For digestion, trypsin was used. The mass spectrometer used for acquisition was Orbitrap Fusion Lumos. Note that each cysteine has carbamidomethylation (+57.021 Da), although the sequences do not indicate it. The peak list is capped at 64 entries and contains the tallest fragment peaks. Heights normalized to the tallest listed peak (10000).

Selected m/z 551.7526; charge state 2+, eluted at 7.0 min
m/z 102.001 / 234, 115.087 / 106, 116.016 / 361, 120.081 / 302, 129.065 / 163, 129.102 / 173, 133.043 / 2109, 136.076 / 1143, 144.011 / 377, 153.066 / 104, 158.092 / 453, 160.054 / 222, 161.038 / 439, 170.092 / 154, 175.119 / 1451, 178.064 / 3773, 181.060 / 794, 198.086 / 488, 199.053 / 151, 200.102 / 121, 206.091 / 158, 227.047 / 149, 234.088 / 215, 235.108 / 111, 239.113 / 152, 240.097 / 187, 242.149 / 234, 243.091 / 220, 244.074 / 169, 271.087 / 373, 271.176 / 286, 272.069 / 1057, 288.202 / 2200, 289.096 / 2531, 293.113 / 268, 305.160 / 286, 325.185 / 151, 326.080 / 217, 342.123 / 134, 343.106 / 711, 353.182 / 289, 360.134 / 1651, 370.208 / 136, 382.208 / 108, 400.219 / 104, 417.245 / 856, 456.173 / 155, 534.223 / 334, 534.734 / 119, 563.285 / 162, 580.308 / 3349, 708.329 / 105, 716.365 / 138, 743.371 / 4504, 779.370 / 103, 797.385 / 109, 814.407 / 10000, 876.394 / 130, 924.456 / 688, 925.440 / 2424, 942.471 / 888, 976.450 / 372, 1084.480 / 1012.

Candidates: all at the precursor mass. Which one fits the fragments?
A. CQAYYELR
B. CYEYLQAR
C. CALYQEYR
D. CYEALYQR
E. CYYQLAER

Option A, CQAYYELR. Series b and y, matched ions: 9 for A, 2 for B, 2 for C, 2 for D and 2 for E.

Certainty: very high, 99%
Fragment annotation: a1 at 133.043; Y immonium at 136.076; y1-NH3 at 158.092; y1 at 175.119; QA internal at 200.102; AY internal at 235.108; b2-H2O at 271.087; y2-NH3 at 271.176; b2-NH3 at 272.069; y2 at 288.202; b2 at 289.096; YE internal at 293.113; b3-H2O at 342.123; b3-NH3 at 343.106; b3 at 360.134; y3-NH3 at 400.219; y3 at 417.245; YYE internal at 456.173; y4-NH3 at 563.285; y4 at 580.308; y5 at 743.371; y6-NH3 at 797.385; y6 at 814.407; y7-H2O at 924.456; y7-NH3 at 925.440; y7 at 942.471